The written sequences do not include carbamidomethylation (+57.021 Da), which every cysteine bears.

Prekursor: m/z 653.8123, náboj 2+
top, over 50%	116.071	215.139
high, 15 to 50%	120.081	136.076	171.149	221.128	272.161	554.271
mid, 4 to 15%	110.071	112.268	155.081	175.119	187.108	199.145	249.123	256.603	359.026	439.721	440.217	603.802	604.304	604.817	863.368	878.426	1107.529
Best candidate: TFEEVQELSGAP [fairly high, 90%]
Modifications: none
Chemical formula: C57H87N13O22
Precursor mass error: +0.9 ppm
Bond coverage: 4 of 11
Protein's organism: Caulobacter vibrioides
Stretches of unproven order: T1-F2, E3-E7, L8-G10
Annotation:
y1: 116.071
y2: 187.108
b2: 249.123
b7: 863.368
a2: 221.128
imm. F: 120.081

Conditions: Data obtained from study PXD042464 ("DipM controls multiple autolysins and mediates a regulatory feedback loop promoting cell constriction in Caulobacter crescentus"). The biological material was derived from Caulobacter vibrioides. Sample conditions: strain: NA1000 derivative; material: cells; extract: anti-FLAG co-immunoprecipitation after formaldehyde crosslinking. The digestion used trypsin. Fragmentation by HCD; spectra measured on Q Exactive Plus.